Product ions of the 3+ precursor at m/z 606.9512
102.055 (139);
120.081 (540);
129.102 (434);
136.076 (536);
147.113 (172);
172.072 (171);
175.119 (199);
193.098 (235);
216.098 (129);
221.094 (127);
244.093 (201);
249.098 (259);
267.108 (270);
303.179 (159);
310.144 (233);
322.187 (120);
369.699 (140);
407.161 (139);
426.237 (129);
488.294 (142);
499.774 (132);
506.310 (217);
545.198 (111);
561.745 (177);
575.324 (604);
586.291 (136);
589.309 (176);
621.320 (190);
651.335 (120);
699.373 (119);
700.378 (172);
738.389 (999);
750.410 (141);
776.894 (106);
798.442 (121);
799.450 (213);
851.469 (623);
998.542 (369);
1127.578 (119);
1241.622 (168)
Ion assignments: 175.119 y1 +R | 303.179 y3 +AG | 488.294 y4 +K[Carbamidomethyl] | 575.324 y5 +S | 738.389 y6 +Y | 369.699 y6^2 | 851.469 y7 +L | 426.237 y7^2 | 998.542 y8 +F | 499.774 y8^2 | 1127.578 y9 +E | 1241.622 y10 +N | 621.320 y10^2 | 172.072 b2 +NG | 216.098 int NE-CO | 244.093 int NE | 102.055 immonium E | 120.081 immonium F | 136.076 immonium Y
Proposed peptides:
- NGNEYNEFLYSK[Carbamidomethyl]AGR (high, 90%)
Formula: C79H115N23O27
Calculated monoisotopic mass: 1817.8333 Da
Precursor error: -0.8 ppm
Bond coverage: 10 of 14
Organism: Saccharomyces cerevisiae
Neutral mass: 1817.832 Da
Stretches of unproven order: N1-G2, N3-Y5, A13-G14

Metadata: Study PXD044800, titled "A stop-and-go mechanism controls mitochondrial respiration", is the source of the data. The sample was sourced from Saccharomyces cerevisiae. Conditions of this sample: material: mitochondria. Protein cleavage by trypsin. For these measurements the instrument was Orbitrap Exploris 480.